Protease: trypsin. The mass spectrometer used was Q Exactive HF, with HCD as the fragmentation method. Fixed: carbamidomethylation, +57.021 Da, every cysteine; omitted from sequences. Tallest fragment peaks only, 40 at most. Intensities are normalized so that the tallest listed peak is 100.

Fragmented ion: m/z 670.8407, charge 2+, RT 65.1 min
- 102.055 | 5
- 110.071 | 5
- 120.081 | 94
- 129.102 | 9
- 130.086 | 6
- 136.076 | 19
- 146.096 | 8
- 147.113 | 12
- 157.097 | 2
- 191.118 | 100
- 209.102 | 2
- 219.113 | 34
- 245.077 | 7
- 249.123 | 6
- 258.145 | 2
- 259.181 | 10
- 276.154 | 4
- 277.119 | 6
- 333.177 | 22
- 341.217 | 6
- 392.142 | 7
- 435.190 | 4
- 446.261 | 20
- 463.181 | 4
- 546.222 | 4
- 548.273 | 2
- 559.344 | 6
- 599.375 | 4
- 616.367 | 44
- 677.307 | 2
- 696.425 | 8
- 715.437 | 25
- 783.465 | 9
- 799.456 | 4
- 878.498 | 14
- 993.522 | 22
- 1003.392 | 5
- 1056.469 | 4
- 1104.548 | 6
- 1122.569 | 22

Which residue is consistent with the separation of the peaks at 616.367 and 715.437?
gap=99.070; residue=valine (V); residue mass=99.068

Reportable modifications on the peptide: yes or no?
Nope.

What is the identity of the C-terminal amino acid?
K = lysine.

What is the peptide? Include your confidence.
AFEDYVGLLGEK
Confidence in the match: confident, 99%
Other possibilities: n/a

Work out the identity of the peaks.
147.113 (y1) | 276.154 (y2) | 333.177 (y3) | 446.261 (y4) | 559.344 (y5) | 616.367 (y6) | 715.437 (y7) | 878.498 (y8) | 993.522 (y9) | 1122.569 (y10) | 219.113 (b2) | 463.181 (b4) | 129.102 (y1-H2O) | 130.086 (y1-NH3) | 258.145 (y2-H2O) | 1104.548 (y10-H2O) | 191.118 (a2) | 435.190 (a4) | 157.097 (VG internal) | 245.077 (ED internal) | 249.123 (FE-CO internal) | 277.119 (FE internal) | 341.217 (GLLG internal) | 392.142 (FED internal) | 102.055 (imm E) | 120.081 (imm F) | 136.076 (imm Y)

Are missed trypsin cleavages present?
Missed cleavages: none.